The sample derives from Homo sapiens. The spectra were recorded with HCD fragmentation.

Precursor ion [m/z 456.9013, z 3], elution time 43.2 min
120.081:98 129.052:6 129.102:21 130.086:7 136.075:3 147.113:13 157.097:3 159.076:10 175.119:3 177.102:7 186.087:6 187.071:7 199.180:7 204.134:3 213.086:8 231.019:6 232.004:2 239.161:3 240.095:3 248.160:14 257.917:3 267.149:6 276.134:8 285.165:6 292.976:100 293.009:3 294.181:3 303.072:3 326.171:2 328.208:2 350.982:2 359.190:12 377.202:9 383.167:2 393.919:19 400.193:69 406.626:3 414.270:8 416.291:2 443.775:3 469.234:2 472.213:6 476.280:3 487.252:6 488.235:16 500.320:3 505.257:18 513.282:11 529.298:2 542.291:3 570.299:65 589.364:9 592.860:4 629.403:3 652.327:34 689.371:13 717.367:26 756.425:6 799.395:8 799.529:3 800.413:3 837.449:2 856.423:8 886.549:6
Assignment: RQDLGFFQETK (99%)
PTMs: none
Chemical formula: C61H93N17O19
Calculated mass: 1367.6834 Da
Bonds covered: 9 of 10
Protein: Antigen peptide transporter 2 (TAP2, Q03519)
Protein positions: 235-245
Neutral mass: 1367.682 Da
Residues whose order the peaks leave open: R1-Q2
Fragment assignments: Imm-F (120.081); y1-H2O (129.102); y1-NH3 (130.086); y1 (147.113); y2 (248.160); internal FQ (276.134); b2 (285.165); b6++ (359.190); y3 (377.202); b3-NH3 (383.167); b3 (400.193); y4-H2O (487.252); y4-NH3 (488.235); y4 (505.257); b4 (513.282); b5 (570.299); y5 (652.327); a6 (689.371); b6 (717.367); y6 (799.395); y7 (856.423)